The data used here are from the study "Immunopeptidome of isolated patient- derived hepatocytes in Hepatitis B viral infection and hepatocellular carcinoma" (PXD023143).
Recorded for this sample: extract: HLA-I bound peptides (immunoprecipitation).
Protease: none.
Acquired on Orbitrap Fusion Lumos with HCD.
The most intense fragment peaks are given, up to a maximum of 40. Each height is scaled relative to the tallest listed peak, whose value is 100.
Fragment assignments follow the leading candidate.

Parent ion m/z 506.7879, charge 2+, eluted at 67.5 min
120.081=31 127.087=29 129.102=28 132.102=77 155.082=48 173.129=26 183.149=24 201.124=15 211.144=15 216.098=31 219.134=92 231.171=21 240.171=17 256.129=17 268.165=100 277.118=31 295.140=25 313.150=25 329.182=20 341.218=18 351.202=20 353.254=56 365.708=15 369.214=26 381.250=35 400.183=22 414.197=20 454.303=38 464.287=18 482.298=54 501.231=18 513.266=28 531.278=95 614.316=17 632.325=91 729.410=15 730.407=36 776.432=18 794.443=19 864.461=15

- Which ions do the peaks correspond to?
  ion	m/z
a2	127.087
y1	132.102
b2	155.082
PL-CO internal	183.149
y2-H2O	201.124
PL internal	211.144
SQ internal	216.098
y2	219.134
a3	240.171
b3	268.165
PSQ-H2O internal	295.140
PSQ internal	313.150
y3-H2O	329.182
a4	353.254
b4	381.250
PSQS internal	400.183
TPSQ internal	414.197
a5	454.303
b5-H2O	464.287
b5	482.298
y5-H2O	513.266
y5	531.278
y6-H2O	614.316
y6	632.325
b8-H2O	776.432
b8	794.443

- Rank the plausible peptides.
  - GPLLTPSQSL	99%